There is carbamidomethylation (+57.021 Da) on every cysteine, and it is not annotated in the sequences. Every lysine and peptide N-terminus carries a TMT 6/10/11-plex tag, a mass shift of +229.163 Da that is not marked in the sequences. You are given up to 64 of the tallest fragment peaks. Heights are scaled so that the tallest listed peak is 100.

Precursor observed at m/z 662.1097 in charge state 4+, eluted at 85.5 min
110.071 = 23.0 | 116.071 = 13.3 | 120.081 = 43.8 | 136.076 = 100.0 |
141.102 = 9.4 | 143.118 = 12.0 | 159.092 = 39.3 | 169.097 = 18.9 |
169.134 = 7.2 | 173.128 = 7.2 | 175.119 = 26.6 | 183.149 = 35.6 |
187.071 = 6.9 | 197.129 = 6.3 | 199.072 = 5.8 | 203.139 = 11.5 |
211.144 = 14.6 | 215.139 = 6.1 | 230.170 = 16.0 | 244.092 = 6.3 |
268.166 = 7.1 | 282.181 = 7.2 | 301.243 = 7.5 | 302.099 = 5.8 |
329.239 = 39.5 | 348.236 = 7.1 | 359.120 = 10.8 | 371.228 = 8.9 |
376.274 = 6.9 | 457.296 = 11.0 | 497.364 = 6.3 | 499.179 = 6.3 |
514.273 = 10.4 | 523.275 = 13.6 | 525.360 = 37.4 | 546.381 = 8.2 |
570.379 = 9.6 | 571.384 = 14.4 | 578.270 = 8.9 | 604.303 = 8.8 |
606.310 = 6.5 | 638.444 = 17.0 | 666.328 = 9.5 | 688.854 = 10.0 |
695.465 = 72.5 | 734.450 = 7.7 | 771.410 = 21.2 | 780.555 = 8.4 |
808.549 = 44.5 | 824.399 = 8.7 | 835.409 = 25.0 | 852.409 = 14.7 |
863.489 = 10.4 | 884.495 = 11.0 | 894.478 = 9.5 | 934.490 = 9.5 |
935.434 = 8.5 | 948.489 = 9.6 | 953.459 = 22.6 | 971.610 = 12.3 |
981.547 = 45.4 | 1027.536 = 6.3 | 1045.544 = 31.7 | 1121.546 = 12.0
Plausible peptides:
1. VPVLGLYGGEDTGIPLGTVQQM[Oxidation]R, probability 99%
PTMs: oxidation on M22 | Molecular formula: C114[13C]4H194N29[15N]O36S | Error: -0.0 ppm | Cleavages seen: 11 of 22 | Protein: Carboxymethylenebutenolidase (Synpcc7942_0969, Q31PM0) | Residues: 202-224 | Organism: Synechococcus elongatus
Annotation: y1 (175.119); y4 (578.270); y7 (835.409); y8 (948.489); y9 (1045.544); y9++ (523.275); b1 (329.239); b3 (525.360); b4 (638.444); b5 (695.465); b6 (808.549); b7 (971.610); y7-CH4SO (771.410); y8-CH4SO (884.495); y9-CH4SO (981.547); y9-H2O (1027.536); y9-H2O++ (514.273); a1 (301.243); a3 (497.364); a6 (780.555); int. PV-CO (169.134); int. IP-CO (183.149); int. GE (187.071); int. PV (197.129); int. IP (211.144); int. GGE (244.092); int. GIP (268.166); int. GED (302.099); int. GGED (359.120); int. LGTV (371.228); immonium Y (136.076); tag ion (230.170)

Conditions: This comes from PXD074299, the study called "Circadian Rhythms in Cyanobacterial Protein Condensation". Derived from Synechococcus elongatus PCC 7942 = FACHB-805. Sample conditions: strain: PCC 7942; time: dawn; extract: insoluble pellet fraction. Proteins were subjected to digestion with trypsin. Spectra were acquired by HCD fragmentation; the instrument was Orbitrap Fusion Lumos.